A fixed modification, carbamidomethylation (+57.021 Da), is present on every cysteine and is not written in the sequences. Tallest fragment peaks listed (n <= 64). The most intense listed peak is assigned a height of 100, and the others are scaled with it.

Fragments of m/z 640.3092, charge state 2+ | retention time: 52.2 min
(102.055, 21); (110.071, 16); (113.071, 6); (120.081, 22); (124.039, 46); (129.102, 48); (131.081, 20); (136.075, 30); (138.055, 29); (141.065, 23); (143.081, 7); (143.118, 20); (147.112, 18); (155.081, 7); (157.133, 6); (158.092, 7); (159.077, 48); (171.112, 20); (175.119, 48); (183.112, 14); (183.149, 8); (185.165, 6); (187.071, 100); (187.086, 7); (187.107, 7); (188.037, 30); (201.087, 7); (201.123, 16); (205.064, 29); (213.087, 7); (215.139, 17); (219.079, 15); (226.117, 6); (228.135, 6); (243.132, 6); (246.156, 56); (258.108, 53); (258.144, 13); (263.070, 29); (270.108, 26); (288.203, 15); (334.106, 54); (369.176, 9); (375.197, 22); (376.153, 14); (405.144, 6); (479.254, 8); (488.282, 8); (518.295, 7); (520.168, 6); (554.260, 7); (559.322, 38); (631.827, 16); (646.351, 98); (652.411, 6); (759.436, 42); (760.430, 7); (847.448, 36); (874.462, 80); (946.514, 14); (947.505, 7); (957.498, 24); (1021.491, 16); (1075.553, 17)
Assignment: GM(ox)EVSELTELR (0.90)
PTMs: oxidation on M2 | Formula: C52H90N14O21S | Intensity explained: 22% | Bonds covered: 7 of 10 | Observed mass: 1278.604 Da
Marked peaks: 175.119 is y(1) | 288.203 is y(2) | 518.295 is y(4) | 760.430 is y(6) | 847.448 is y(7) | 946.514 is y(8) | 1075.553 is y(9) | 205.064 is b(2) | 334.106 is b(3) | 158.092 is y(1)-NH3 | 141.065 is b(2)-CH4SO | 270.108 is b(3)-CH4SO | 369.176 is b(4)-CH4SO | 102.055 is immonium E

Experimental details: Proteins were digested with trypsin. Spectrometer: Q Exactive.